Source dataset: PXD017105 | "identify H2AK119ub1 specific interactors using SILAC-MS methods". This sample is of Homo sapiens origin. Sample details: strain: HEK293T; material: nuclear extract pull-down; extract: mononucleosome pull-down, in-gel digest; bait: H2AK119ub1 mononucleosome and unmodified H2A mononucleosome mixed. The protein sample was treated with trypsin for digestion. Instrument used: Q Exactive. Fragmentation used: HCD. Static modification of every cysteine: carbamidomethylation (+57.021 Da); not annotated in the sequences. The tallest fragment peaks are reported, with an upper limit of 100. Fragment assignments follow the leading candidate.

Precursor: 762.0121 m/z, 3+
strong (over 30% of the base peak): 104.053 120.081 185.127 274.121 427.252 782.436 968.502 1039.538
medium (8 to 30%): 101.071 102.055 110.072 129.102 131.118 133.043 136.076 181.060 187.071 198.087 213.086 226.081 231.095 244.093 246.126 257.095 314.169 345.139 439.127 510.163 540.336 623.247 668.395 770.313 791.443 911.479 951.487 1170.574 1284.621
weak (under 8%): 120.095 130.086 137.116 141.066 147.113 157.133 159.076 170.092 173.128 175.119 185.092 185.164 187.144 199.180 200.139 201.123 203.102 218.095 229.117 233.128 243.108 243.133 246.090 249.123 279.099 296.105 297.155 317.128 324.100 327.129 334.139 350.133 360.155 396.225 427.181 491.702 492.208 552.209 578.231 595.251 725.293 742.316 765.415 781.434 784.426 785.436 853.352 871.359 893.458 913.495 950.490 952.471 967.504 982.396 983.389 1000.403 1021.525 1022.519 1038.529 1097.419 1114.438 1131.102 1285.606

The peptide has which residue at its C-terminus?
That is arginine (R).

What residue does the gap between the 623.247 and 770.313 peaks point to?
Gap of 147.066 observed, consistent with residue mass 147.068 for phenylalanine (F).

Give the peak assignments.
101.071 [Q immonium], 102.055 [E immonium], 104.053 [M immonium], 120.081 [F immonium], 133.043 [C(cam) immonium], 136.076 [Y immonium], 159.076 [DA-CO internal], 185.127 [y1], 187.071 [DA internal], 203.102 [TE-CO internal], 213.086 [TE-H2O internal], 218.095 [NM-CO internal], 226.081 [EN-H2O internal], 231.095 [TE internal], 243.108 [NQ internal], 243.133 [LE internal], 244.093 [EN internal], 246.090 [NM internal], 246.126 [a2], 249.123 [FT internal], 274.121 [b2], 279.099 [YD internal], 296.105 [CY-CO internal], 314.169 [y2], 317.128 [NMA internal], 324.100 [CY internal], 327.129 [TEN-H2O internal], 334.139 [DAF internal], 345.139 [TEN internal], 350.133 [YDA internal], 427.252 [y3], 439.127 [CYD internal], 492.208 [FTEN internal], 510.163 [CYDA internal], 540.336 [y4], 552.209 [b4], 595.251 [a5], 623.247 [b5], 668.395 [y5], 742.316 [a6], 765.415 [y6-NH3], 770.313 [b6], 782.436 [y6], 853.352 [b7-H2O], 871.359 [b7], 911.479 [y7], 950.490 [y8-H2O], 951.487 [y8-H2O M+1], 968.502 [y8], 982.396 [b8-H2O], 1000.403 [b8], 1021.525 [y9-H2O], 1022.519 [y9-NH3], 1039.538 [y9], 1097.419 [b9-NH3], 1114.438 [b9], 1170.574 [y10], 1284.621 [y11]

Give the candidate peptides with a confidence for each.
LCYDAFTENMAGENQLLER[+10.0083] (0.99)

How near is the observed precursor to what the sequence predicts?
The m/z calculates to 762.0131, so the error is -1.3 ppm.

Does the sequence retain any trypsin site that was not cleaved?
There are none.

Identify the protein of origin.
DNA-dependent protein kinase catalytic subunit (PRKDC, P78527), residues 1918 to 1936.

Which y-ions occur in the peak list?
y1, y2, y3, y4, y5, y6, y7, y8, y9, y10 and y11.